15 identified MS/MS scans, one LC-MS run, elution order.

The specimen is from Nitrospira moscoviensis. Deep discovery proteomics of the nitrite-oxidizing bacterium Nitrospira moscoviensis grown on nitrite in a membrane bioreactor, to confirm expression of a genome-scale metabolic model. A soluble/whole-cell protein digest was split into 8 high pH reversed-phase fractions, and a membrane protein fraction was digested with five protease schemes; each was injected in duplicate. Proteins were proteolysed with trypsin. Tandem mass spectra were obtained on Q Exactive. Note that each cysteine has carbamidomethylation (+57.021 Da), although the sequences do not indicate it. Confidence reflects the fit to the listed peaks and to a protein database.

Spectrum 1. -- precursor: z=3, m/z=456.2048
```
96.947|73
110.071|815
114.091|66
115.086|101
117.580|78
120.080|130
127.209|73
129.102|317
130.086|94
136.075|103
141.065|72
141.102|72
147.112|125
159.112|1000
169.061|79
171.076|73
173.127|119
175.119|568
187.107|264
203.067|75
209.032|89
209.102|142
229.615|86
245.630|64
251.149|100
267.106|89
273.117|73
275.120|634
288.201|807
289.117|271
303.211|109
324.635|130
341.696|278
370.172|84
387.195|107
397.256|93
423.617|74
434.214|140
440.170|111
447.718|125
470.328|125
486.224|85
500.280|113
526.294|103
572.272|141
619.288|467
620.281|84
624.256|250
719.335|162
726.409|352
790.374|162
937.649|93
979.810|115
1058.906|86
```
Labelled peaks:
y1 +R	175.119
y3 +PD	387.195
y5 +GQ	572.272
y6 +F	719.335
y7 +A	790.374
b2 +HA	209.102
b4 +AC	440.170
b5++ +H	289.117
b6++ +A	324.635
y2-NH3	273.117
y3-NH3	370.172
imm. H	110.071
imm. F	120.080
Suggested sequence: HAACHAFGQPDR (secure)
Modifications: only the fixed ones
Precursor error: -5.2 ppm
Cleavages seen: 7 of 11
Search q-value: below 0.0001
Observed mass: 1365.593 Da

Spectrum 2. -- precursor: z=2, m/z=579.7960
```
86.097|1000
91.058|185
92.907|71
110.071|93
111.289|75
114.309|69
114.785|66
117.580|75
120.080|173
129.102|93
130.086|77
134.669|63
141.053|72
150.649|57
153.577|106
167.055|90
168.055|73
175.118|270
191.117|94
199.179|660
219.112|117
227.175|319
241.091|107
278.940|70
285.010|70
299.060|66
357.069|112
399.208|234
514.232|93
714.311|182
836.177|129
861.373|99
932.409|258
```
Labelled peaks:
y1 +R	175.118
y3 +HS	399.208
y4 +D	514.232
y6 +AE	714.311
y7 +F	861.373
y8 +A	932.409
b2 +II	227.175
a2	199.179
internal AF-CO	191.117
internal AF	219.112
imm. L/I	86.097
imm. H	110.071
imm. F	120.080
Suggested sequence: IIAFAEDHSR (secure)
Modifications: none
Precursor error: -4.7 ppm
Cleavages seen: 6 of 9
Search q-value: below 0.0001
Observed mass: 1157.577 Da

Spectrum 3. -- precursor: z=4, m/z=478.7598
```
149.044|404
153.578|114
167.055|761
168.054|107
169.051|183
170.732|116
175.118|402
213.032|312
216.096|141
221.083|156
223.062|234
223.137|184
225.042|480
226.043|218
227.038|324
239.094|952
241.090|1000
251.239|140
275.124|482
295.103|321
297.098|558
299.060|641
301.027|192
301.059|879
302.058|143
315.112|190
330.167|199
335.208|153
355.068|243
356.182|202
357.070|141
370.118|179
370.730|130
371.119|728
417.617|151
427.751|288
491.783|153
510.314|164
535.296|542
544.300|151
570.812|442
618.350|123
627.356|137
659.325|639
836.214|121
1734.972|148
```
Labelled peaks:
y1 +R	175.118
y6++	335.208
y7++ +A	370.730
y8++ +N	427.751
y9++ +Q	491.783
y10++ +S	535.296
y11++ +A	570.812
y12++ +L	627.356
b2 +HH	275.124
b5 +VVA	544.300
b6 +D	659.325
b6++	330.167
y4-NH3	510.314
y12-H2O++	618.350
b3-H2O	356.182
Suggested sequence: HHVVADLASQNAAAPVRR (secure)
Modifications: none
Precursor error: -4.5 ppm
Cleavages seen: 10 of 17
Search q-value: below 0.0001
Observed mass: 1911.010 Da

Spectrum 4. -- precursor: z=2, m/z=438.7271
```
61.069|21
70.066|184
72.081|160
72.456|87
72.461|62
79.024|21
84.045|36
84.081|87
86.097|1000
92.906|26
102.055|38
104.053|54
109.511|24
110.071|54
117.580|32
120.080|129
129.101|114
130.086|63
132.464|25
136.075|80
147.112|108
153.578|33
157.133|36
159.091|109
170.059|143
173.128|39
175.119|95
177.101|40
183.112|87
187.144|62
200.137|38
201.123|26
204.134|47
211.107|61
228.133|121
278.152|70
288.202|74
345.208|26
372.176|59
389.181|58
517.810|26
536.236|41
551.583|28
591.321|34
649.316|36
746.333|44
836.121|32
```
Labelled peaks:
y1 +K	147.112
y2 +M	278.152
y4 +EE	536.236
y5 +L	649.316
b2 +LN	228.133
y1-H2O	129.101
y1-NH3	130.086
y3-H2O	389.181
y6-NH3	746.333
b2-NH3	211.107
a2	200.137
internal LEE	372.176
imm. E-H2O	84.045
imm. K-NH3	84.081
imm. L/I	86.097
imm. E	102.055
imm. M	104.053
Suggested sequence: LNLEEMK (secure)
Modifications: none
Precursor error: -3.0 ppm
Cleavages seen: 4 of 6
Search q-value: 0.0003
Observed mass: 875.440 Da

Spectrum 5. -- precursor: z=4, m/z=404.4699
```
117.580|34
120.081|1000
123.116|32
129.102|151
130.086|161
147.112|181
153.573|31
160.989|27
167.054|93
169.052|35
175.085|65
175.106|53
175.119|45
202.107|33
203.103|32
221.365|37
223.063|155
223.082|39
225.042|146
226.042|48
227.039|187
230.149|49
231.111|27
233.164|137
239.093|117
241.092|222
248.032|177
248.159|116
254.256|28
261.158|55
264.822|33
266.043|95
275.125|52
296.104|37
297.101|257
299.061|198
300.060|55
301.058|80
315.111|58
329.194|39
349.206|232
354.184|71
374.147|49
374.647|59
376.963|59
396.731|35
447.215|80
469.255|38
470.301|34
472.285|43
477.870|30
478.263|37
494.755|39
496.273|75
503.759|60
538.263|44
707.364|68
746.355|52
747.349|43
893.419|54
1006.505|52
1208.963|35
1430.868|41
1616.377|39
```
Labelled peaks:
y1 +K	147.112
y2 +T	248.159
y3 +T	349.206
y3++	175.106
y4 +F	496.273
b2 +IF	261.158
b4 +AH	469.255
b6 +HT	707.364
b6++	354.184
b9 +IAD	1006.505
b9++	503.759
y1-H2O	129.102
y1-NH3	130.086
y2-H2O	230.149
y4-H2O	478.263
b9-H2O++	494.755
a2	233.164
internal TT	203.103
internal HH	275.125
imm. F	120.081
Suggested sequence: IFAHHTIADLFTTK (secure)
Modifications: none
Precursor error: -3.8 ppm
Cleavages seen: 8 of 13
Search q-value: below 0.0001
Observed mass: 1613.850 Da

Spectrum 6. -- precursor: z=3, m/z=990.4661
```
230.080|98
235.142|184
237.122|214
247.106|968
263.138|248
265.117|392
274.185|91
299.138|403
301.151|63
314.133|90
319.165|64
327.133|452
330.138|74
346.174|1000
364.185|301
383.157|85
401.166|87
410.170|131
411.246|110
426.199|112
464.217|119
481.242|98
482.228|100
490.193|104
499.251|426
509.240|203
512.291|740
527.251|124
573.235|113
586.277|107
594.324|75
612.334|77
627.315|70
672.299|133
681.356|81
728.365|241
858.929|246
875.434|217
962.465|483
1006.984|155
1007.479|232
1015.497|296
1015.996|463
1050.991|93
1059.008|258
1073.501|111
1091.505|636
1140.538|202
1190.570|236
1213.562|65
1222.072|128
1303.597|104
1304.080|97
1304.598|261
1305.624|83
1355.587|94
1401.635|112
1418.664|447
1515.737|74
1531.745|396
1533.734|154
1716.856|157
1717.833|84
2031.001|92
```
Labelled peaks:
y2 +VR	274.185
y3 +H	411.246
y4 +T	512.291
y5 +D	627.315
y6 +T	728.365
y7 +F	875.434
y8 +S	962.465
y9 +E	1091.505
y10 +V	1190.570
y11 +N	1304.598
y12 +N	1418.664
y13 +L	1531.745
y15 +GK	1716.856
y15++	858.929
y18++ +PTD	1015.497
y19++ +S	1059.008
y20++ +Y	1140.538
y21++ +Y	1222.072
y22++ +Y	1303.597
b2 +YT	265.117
b3 +V	364.185
b4 +Y	527.251
y9-H2O	1073.501
y12-NH3	1401.635
y18-NH3++	1006.984
y21-NH3++	1213.562
b2-H2O	247.106
b3-H2O	346.174
b4-H2O	509.240
b5-H2O	672.299
b13-H2O	1533.734
a2	237.122
a4	499.251
internal VY-CO	235.142
internal VY	263.138
internal YY-CO	299.138
internal DGK	301.151
internal PTD	314.133
internal YY	327.133
internal SPTD	401.166
internal VYY	426.199
internal YYY	490.193
internal PTDGKL	612.334
y18-NH3++ isotope	1007.479
y18++ isotope	1015.996
Suggested sequence: YTVYYYSPTDGKLNNVESFTDTHVR (secure)
Modifications: none
Precursor error: -3.9 ppm
Cleavages seen: 19 of 24
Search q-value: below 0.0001
Observed mass: 2968.376 Da

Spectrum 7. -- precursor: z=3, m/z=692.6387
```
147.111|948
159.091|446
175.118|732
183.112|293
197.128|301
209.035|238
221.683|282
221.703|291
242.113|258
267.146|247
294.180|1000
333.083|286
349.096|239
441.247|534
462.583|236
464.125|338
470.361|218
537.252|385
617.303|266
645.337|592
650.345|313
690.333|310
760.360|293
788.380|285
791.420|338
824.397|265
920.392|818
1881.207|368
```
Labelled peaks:
y1 +K	147.111
y2 +F	294.180
y3 +F	441.247
y5 +GF	645.337
y6 +D	760.360
y7 +C	920.392
b6	650.345
b8 +SS	824.397
internal CDG	333.083
imm. W	159.091
Suggested sequence: LWGHGVSSCATCDGFFFK (probable)
Modifications: only the fixed ones
Precursor error: -4.2 ppm
Cleavages seen: 8 of 17
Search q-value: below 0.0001
Observed mass: 2074.894 Da

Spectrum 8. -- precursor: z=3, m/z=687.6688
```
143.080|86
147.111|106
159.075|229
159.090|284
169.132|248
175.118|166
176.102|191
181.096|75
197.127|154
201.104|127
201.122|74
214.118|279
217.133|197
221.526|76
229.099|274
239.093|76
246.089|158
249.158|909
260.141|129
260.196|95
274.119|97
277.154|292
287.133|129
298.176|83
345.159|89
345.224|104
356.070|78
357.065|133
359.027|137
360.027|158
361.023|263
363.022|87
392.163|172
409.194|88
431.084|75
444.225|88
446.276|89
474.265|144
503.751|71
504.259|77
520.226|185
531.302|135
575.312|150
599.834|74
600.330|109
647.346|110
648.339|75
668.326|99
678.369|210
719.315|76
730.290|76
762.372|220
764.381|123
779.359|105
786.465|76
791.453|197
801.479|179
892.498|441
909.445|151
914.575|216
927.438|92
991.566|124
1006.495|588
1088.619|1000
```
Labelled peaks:
y1 +K	147.111
y2 +L	260.196
y3 +W	446.276
y5 +NS	647.346
y6 +D	762.372
y7 +F	909.445
y8 +P	1006.495
y8++	503.751
b2 +YL	277.154
b6	764.381
b7 +Y	927.438
a2	249.158
internal PMY	392.163
imm. W	159.090
Suggested sequence: YLMKPMYQPFDNSWLK (secure)
Modifications: none
Precursor error: -2.6 ppm
Cleavages seen: 10 of 15
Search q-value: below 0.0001
Observed mass: 2059.985 Da

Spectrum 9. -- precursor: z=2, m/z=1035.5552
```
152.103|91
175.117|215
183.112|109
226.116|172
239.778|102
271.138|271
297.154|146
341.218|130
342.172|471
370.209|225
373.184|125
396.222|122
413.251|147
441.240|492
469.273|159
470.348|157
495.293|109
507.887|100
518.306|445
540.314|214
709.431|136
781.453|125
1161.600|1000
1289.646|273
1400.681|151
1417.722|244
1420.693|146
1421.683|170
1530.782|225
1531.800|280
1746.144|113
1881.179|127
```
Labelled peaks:
y1 +R	175.117
y4 +PFV	518.306
y11	1161.600
y12 +Q	1289.646
y13 +Q	1417.722
y14 +L	1530.782
b4	271.138
b5 +A	342.172
b6 +V	441.240
b7 +V	540.314
b9 +LQ	781.453
y13-NH3	1400.681
b16-H2O	1421.683
a6	413.251
internal QP	226.116
internal QPA	297.154
internal VLQ	341.218
internal LQQ	370.209
internal VLQQ	469.273
Suggested sequence: AGAAAVVLQQPAGSMSIPFVR (probable)
Modifications: none
Precursor error: -6.4 ppm
Cleavages seen: 9 of 20
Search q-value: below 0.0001
Observed mass: 2069.096 Da

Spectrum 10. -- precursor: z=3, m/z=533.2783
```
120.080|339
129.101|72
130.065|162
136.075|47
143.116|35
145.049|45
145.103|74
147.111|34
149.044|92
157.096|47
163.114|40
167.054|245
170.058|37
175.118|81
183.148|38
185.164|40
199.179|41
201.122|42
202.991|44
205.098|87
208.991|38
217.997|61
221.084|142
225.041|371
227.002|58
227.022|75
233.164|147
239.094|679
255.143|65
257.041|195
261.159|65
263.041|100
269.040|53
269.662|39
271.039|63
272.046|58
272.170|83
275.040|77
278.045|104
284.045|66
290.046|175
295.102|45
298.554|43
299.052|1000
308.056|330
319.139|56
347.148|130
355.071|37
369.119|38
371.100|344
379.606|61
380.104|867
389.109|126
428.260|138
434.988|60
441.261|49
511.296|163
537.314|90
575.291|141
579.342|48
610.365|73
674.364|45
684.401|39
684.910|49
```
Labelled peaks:
y1 +R	175.118
y2 +P	272.170
y4 +GV	428.260
y5 +M[+15.9949]	575.291
y6 +V	674.364
b2 +FI	261.159
y2-NH3	255.143
y5-CH4SO	511.296
y6-CH4SO	610.365
a2	233.164
imm. F	120.080
Suggested sequence: FITMFGNIVM[+15.9949]GVPR (probable)
Modifications: oxidation on M10
Precursor error: -1.6 ppm
Cleavages seen: 6 of 13
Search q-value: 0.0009
Observed mass: 1596.813 Da

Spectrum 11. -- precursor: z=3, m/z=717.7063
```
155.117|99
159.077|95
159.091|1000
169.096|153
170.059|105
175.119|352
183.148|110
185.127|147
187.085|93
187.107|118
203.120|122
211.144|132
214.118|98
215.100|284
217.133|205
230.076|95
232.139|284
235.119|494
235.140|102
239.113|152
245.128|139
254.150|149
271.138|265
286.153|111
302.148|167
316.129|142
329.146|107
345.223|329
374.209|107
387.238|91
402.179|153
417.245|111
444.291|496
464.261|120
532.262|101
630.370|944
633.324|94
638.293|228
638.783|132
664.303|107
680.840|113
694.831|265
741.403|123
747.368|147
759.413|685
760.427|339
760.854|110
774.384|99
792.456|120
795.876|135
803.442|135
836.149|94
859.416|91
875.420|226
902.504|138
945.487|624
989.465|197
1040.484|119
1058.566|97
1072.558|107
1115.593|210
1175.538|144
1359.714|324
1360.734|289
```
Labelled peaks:
y1 +R	175.119
y2 +G	232.139
y3 +I	345.223
y4 +V	444.291
y5 +W	630.370
y6 +E	759.413
y7 +W	945.487
y8 +L	1058.566
y9 +G	1115.593
y11 +PF	1359.714
b2 +VD	215.100
b3 +N	329.146
b6 +PHT	664.303
y6-H2O	741.403
b7-H2O	774.384
a2	187.107
internal PF-CO	217.133
internal DN	230.076
internal PH	235.119
internal HT	239.113
internal PF	245.128
internal WV	286.153
internal PFG	302.148
internal WE	316.129
internal PHTK	464.261
imm. W	159.091
Suggested sequence: VDNPHTKPFGLWEWVIGR (secure)
Modifications: none
Precursor error: -4.2 ppm
Cleavages seen: 13 of 17
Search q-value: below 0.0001
Observed mass: 2150.097 Da

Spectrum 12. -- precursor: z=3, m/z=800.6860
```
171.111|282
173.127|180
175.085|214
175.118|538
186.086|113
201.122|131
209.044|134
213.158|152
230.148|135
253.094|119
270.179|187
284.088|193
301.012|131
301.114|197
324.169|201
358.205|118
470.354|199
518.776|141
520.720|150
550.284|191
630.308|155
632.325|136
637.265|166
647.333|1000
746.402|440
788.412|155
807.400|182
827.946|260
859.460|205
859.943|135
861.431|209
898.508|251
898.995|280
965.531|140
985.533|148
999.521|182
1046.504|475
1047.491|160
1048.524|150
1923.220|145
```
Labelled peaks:
y1 +R	175.118
y4 +PFM	550.284
y5 +P	647.333
y5++	324.169
y6 +V	746.402
y7 +D	861.431
y9 +GQ	1046.504
b6	637.265
y5-NH3	630.308
internal GQD	301.114
Suggested sequence: VGDYAMVGGCCAIGQDVPPFMR (probable)
Modifications: only the fixed ones
Precursor error: -7.0 ppm
Cleavages seen: 7 of 21
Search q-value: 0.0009
Observed mass: 2399.036 Da

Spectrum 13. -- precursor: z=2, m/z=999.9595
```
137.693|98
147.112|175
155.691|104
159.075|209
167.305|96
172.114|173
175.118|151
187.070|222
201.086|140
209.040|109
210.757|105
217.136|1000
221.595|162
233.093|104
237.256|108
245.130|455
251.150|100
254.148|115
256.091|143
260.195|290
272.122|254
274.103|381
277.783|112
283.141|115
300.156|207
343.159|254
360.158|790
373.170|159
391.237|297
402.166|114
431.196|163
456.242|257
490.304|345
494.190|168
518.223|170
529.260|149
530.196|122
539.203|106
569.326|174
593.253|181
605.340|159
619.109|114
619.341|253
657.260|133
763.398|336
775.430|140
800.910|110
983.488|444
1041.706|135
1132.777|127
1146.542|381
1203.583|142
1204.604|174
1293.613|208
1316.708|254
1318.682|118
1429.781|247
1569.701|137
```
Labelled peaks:
y1 +K	147.112
y2 +L	260.195
y3 +M	391.237
y4 +V	490.304
y5 +D	605.340
y7 +SA	763.398
y9 +GY	983.488
y10 +Y	1146.542
y11 +F	1293.613
b2 +ML	245.130
b3 +D	360.158
b4 +A	431.196
b5 +S	518.223
a2	217.136
internal AS	159.075
internal DA	187.070
internal DAS-H2O	256.091
internal DAS	274.103
internal LDA	300.156
internal SADV	373.170
Suggested sequence: MLDASSTFYGYSADVMLK (secure)
Modifications: none
Precursor error: -3.5 ppm
Cleavages seen: 13 of 17
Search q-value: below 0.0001
Observed mass: 1997.904 Da

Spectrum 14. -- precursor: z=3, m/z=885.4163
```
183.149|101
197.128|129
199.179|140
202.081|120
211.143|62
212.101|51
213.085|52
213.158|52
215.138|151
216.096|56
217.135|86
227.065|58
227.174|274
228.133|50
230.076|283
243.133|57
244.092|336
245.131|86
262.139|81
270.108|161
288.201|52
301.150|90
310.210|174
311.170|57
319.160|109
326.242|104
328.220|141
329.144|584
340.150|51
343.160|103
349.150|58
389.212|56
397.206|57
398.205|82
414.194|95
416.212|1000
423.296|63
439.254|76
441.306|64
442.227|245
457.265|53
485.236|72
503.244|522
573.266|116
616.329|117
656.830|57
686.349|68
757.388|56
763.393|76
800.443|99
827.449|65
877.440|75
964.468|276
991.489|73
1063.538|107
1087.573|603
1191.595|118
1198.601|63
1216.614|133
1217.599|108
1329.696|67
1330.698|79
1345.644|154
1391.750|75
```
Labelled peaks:
y2 +DK	262.139
y3 +G	319.160
y4 +P	416.212
y5 +S	503.244
y6 +L	616.329
y7 +F	763.393
y8 +N	877.440
y9 +S	964.468
y10 +V	1063.538
y12 +GA	1191.595
b2 +ND	230.076
b3 +V	329.144
b4 +L	442.227
b5 +M	573.266
b6 +L	686.349
b7 +A	757.388
y4-H2O	398.205
y5-H2O	485.236
a2	202.081
a3	301.150
internal VL	213.158
internal GTG	216.096
internal LM-CO	217.135
internal GAV	228.133
internal LM	245.131
internal PGD	270.108
internal SNF	349.150
Suggested sequence: NDVLMLASSGTGGMEGAVSNFLSPGDK (secure)
Modifications: none
Precursor error: -3.5 ppm
Cleavages seen: 16 of 26
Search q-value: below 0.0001
Observed mass: 2653.227 Da

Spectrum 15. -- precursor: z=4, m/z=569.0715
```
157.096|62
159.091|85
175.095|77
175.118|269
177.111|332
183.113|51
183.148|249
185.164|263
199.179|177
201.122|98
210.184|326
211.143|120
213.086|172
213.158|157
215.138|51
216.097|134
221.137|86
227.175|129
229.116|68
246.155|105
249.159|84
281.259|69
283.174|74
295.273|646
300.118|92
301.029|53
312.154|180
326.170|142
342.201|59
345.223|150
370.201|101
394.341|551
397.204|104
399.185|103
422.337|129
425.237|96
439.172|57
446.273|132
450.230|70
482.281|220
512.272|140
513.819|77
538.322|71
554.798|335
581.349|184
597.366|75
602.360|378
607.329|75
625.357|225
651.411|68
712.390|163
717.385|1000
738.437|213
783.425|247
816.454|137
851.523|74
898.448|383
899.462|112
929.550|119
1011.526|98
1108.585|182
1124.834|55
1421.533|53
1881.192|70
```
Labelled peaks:
y1 +R	175.118
y2 +A	246.155
y3 +V	345.223
y4 +H	482.281
y5 +V	581.349
y6 +M	712.390
y7 +A	783.425
y8 +D	898.448
y9 +L	1011.526
y10 +P	1108.585
y10++	554.798
y10+++	370.201
b3 +SPD	300.118
b4 +V	399.185
b5 +I	512.272
b6 +L	625.357
b7 +I	738.437
b8 +L	851.523
y15-NH3++	816.454
a2	157.096
internal PDV	312.154
internal PLD	326.170
internal PLDA	397.204
internal PDVI	425.237
internal PDVIL	538.322
Suggested sequence: SPDVILILVTNPLDAMVHVAR (secure)
Modifications: none
Precursor error: -1.9 ppm
Cleavages seen: 16 of 20
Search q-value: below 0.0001
Observed mass: 2272.257 Da